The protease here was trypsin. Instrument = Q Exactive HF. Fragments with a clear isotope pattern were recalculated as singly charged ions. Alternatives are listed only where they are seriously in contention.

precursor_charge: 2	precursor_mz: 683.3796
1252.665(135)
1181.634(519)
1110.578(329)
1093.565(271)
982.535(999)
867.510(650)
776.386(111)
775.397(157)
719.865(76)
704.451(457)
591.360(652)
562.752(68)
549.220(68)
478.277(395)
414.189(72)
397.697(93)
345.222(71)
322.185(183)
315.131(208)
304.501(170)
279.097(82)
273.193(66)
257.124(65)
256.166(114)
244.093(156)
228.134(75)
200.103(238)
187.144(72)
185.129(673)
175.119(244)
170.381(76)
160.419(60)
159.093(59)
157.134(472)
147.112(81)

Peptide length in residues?
It has 12 residues.

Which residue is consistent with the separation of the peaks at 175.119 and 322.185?
Spacing 147.066 -> phenylalanine (F), residue mass 147.068.

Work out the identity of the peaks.
157.134 a2 | 175.119 y1 | 185.129 b2 | 200.103 internal AQ | 244.093 internal QD | 256.166 b3 | 279.097 internal DY | 315.131 internal AQD | 322.185 y2 | 478.277 y4 | 591.360 y5 | 704.451 y6 | 775.397 b7 | 867.510 y7 | 982.535 y8 | 1093.565 y9-NH3 | 1181.634 y10 | 1252.665 y11

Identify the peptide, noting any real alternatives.
IAAQDYIIGVFR
Conf.: 99%

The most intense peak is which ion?
The signal at m/z 982.535 corresponds to y8, namely the last 8 residues (DYIIGVFR), charge 1+.

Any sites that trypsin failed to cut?
No missed cleavages.

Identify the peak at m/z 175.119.
The annotation at m/z 175.119 is y1, which stands for the last residue (R), charge 1+.